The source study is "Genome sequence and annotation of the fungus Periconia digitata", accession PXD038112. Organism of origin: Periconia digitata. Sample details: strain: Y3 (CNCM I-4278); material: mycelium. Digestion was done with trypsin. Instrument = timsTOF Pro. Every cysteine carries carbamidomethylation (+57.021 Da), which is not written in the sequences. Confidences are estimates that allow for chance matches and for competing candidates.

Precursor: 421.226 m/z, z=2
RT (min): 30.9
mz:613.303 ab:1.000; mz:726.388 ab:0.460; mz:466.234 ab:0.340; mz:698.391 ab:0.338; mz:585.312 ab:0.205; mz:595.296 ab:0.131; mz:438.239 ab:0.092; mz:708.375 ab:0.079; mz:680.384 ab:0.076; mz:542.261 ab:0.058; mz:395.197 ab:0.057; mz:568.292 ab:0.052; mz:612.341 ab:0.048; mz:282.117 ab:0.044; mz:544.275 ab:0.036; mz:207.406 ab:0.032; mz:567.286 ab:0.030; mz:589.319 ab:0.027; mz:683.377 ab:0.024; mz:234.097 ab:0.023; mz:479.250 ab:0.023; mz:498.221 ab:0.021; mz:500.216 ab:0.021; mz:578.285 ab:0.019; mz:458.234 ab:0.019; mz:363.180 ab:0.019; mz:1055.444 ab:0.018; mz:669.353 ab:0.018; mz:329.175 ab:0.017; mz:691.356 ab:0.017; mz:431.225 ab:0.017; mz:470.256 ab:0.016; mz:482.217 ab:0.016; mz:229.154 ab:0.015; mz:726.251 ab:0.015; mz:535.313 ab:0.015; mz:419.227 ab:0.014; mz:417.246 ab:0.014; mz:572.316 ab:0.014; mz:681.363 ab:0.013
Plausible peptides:
1. HGSLAFLP (99%)
Mods: none
Calculated mass: 840.4494 Da
Bond coverage: 5 of 7
Species: Periconia digitata
Precursor neutral mass: 840.437 Da
Peptide ends: one end was not made by the enzyme
Order not shown by the fragments: H1-S3
Assignments: {"229.154": "y2", "282.117": "b3", "395.197": "b4", "466.234": "b5", "613.303": "b6", "726.388": "b7", "595.296": "b6-H2O", "708.375": "b7-H2O", "438.239": "a5", "585.312": "a6", "698.391": "a7", "419.227": "internal-SLAF"}